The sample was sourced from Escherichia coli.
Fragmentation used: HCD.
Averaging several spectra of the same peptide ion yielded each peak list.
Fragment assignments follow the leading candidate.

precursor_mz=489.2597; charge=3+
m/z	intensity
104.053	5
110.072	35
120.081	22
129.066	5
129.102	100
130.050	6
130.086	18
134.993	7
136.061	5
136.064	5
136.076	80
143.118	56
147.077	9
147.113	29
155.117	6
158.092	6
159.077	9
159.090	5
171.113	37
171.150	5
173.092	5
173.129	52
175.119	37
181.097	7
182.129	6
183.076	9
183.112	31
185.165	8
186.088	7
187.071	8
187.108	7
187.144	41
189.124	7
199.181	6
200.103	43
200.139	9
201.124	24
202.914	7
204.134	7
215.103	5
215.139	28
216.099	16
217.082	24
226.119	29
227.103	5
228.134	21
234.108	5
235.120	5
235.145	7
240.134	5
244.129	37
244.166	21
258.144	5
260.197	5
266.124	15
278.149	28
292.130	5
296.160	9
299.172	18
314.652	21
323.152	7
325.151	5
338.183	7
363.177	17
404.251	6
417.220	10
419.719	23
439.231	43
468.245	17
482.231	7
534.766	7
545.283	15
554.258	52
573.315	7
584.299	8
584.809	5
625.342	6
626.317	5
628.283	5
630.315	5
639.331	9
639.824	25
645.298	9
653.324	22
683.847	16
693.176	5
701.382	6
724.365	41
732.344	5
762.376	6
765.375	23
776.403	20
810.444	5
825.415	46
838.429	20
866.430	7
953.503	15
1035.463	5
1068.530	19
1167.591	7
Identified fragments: 136.08: Imm-Y; 143.12: a2; 158.09: y1-NH3; 171.11: b2; 175.12: y1; 299.17: b3; 338.18: y2; 439.23: y3; 468.25: y8-H2O²⁺; 534.77: y9²⁺; 554.26: y4; 584.30: y10²⁺; 584.81: y10²⁺+i; 639.33: y11-H2O²⁺; 639.82: y11-NH3²⁺; 653.32: y5; 683.85: y12²⁺; 724.37: y6; 825.42: y7; 953.50: y8; 1068.53: y9; 1167.59: y10
Putative peptide: VAQVDKTAVDTYR - 99%
Share of listed intensity explained: 35%
Backbone bonds with an ion: 12 of 12
Source protein: Aconitate hydratase B (acnB, P36683)